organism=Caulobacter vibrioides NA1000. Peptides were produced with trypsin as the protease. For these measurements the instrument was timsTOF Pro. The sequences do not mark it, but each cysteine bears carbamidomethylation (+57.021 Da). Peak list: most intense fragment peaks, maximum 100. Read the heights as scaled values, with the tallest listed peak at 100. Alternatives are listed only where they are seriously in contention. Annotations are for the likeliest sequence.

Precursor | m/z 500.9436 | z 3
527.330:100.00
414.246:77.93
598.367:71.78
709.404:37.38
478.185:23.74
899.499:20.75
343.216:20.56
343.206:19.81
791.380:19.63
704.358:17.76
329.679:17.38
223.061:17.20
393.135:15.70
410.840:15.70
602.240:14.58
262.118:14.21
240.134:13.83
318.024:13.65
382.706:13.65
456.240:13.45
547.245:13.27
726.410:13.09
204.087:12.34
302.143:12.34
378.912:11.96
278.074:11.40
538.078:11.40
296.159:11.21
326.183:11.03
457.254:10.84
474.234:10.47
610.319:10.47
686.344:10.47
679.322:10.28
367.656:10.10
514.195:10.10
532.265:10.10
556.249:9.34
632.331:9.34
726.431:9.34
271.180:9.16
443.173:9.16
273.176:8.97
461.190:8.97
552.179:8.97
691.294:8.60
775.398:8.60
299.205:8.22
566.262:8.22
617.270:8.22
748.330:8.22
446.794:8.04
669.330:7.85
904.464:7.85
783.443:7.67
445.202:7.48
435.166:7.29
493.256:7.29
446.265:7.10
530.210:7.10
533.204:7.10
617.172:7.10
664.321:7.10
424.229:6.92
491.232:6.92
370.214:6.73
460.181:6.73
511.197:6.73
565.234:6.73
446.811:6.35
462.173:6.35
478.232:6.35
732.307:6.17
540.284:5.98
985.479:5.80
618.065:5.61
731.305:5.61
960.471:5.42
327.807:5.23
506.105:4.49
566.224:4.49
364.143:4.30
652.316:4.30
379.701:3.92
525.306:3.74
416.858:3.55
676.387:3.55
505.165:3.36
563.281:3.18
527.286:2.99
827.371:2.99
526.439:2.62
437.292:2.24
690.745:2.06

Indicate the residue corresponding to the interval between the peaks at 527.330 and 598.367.
They sit 71.037 apart, and that matches alanine (A) (residue mass 71.037).

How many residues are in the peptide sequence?
Number of residues: 14.

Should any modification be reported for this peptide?
Modifications to report: none.

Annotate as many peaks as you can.
- internal-AAP, 240.134
- y3-NH3, 326.183
- y3, 343.206
- y4, 414.246
- b4, 456.240
- y5, 527.330
- y6, 598.367
- b6-H2O, 686.344
- b6, 704.358
- y7-NH3, 709.404
- y7, 726.431
- b7, 775.398

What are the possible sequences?
LINDFTAQALAAPR (confidence 99%)

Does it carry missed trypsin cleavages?
No, none.

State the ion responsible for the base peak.
m/z 527.330: y5, the last 5 residues (LAAPR), charge 1+.

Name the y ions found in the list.
y3, y4, y5, y6 and y7.